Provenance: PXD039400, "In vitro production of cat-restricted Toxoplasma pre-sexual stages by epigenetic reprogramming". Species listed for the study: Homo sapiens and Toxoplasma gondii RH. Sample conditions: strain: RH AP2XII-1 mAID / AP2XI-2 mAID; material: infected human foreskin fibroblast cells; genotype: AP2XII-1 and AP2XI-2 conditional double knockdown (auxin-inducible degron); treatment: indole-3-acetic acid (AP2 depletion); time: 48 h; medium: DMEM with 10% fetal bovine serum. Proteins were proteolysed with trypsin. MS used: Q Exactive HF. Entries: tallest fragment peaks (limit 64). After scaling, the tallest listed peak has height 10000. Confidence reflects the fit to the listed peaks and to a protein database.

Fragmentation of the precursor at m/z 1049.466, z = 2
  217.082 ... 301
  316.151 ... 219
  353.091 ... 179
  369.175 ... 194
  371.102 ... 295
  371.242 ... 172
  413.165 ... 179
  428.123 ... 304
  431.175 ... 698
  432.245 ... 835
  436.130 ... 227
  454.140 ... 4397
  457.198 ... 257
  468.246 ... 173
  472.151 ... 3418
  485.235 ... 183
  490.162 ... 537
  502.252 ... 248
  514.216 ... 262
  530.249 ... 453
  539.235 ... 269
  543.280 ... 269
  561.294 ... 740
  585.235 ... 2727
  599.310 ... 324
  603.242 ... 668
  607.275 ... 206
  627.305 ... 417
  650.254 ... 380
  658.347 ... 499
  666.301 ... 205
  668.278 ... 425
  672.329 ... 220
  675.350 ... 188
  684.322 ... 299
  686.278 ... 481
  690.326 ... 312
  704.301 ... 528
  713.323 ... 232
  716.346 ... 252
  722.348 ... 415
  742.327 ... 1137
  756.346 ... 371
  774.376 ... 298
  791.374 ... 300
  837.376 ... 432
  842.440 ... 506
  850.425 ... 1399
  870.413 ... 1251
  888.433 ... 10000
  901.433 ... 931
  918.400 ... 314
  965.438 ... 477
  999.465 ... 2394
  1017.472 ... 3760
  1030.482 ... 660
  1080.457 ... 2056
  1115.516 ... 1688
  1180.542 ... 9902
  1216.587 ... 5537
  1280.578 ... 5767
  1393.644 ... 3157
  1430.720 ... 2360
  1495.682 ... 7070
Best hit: C(pyrocam)GSTTITDVYEPTEEGLDK
Confidence: 70%
Other possibilities: n/a
Observed mass: 2096.917 Da
Peaks accounted for:
- int TD, 217.082
- int TDV, 316.151
- b4-H2O, 371.102
- y4, 432.245
- b5-H2O, 472.151
- b5, 490.162
- int PTEEG, 514.216
- y5-H2O, 543.280
- y5, 561.294
- b6-H2O, 585.235
- b6, 603.242
- y6-H2O, 672.329
- b7-H2O, 686.278
- y6, 690.326
- b7, 704.301
- y7, 791.374
- y8-H2O, 870.413
- y8, 888.433
- b9, 918.400
- y9-H2O, 999.465
- y9, 1017.472
- y10, 1180.542
- y13, 1495.682